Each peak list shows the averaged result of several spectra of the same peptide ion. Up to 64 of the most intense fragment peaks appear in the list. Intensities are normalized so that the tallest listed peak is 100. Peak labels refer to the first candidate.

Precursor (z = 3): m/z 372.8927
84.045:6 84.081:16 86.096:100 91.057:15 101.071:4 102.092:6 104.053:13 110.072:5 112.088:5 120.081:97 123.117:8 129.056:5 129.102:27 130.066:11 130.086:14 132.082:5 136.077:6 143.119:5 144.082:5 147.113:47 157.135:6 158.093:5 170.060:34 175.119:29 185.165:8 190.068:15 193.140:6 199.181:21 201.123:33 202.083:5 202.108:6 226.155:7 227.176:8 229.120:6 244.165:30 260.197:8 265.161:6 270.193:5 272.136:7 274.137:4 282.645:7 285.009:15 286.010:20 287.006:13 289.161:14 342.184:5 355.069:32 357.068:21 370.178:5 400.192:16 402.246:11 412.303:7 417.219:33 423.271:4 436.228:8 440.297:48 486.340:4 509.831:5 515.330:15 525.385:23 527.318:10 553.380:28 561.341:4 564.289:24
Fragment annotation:
175.12  y1
289.16  y2
417.22  y3
564.29  y4
282.65  y4^2
270.19  b2
440.30  b4
553.38  b5
158.09  y1-17
272.14  y2-17
400.19  y3-17
274.14  y4-17^2
423.27  b4-17
412.30  a4
525.39  a5
199.18  internal LL-28
227.18  internal LL
84.05  Imm-Q-17
86.10  Imm-L/I
101.07  Imm-Q
112.09  Imm-R-17
120.08  Imm-F
Best hit: RLLGLFQNR
Probability correct: 99%
Formula: C50H85N17O12
Share of listed intensity explained: 48%
Protein match: NADH-quinone oxidoreductase subunit H (nuoH, P0AFD4)
Location: 38-46
Order taken from the database: R1-L2, L3-G4

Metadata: Material from Escherichia coli was analysed. The data were collected using HCD fragmentation.